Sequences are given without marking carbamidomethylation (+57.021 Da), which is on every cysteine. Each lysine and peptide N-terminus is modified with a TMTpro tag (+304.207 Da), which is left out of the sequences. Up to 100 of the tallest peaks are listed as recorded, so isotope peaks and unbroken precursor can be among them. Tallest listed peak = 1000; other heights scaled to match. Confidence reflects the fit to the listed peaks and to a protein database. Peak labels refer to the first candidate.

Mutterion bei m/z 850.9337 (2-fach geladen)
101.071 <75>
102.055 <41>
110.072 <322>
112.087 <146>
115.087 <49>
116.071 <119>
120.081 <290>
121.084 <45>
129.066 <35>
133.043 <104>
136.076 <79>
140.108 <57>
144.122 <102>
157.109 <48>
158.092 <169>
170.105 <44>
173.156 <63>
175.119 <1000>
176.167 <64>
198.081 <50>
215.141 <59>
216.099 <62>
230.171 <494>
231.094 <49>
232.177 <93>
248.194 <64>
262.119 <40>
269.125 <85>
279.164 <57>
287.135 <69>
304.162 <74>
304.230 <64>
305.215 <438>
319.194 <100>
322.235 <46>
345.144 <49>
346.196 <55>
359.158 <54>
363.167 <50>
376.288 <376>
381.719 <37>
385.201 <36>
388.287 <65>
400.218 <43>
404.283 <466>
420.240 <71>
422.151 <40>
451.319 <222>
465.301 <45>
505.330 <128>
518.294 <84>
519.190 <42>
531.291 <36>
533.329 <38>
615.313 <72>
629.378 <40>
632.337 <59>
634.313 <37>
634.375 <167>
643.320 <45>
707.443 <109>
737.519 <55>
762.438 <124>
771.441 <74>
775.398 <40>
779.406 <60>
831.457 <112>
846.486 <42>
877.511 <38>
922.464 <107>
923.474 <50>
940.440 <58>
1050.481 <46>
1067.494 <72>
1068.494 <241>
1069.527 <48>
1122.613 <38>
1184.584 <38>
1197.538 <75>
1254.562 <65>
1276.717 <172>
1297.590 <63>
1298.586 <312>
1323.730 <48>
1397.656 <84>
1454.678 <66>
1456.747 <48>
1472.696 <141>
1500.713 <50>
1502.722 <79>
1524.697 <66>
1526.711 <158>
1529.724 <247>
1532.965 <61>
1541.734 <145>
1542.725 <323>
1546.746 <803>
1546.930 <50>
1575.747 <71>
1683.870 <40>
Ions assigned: 101.07: immonium Q; 102.06: immonium E; 112.09: immonium R-NH3; 120.08: immonium F; 121.08: immonium F 13C; 133.04: immonium C(cam); 157.11: y1-H2O; 158.09: y1-NH3; 175.12: y1; 287.14: y2-NH3; 304.16: y2; 305.22: tag ion; 359.16: internal TEQ; 363.17: internal FNT; 376.29: a1; 400.22: y3-NH3; 404.28: b1; 422.15: internal CFN; 505.33: b2; 518.29: y4; 519.19: internal TEQC; 615.31: y5-NH3; 632.34: y5; 634.38: b3; 762.44: b4; 779.41: y6; 922.46: b5; 923.47: b5 13C; 1067.49: y8; 1069.53: b6; 1297.59: y10
Match: VTEQCFNTLER, firm, 99%
Share of listed intensity explained: 40%; Order not shown by the fragments: T8-L9

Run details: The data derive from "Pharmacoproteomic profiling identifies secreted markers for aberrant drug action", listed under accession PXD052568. The sample was prepared from Homo sapiens. Sample conditions: strain: HepaRG. Proteolytic enzyme: trypsin.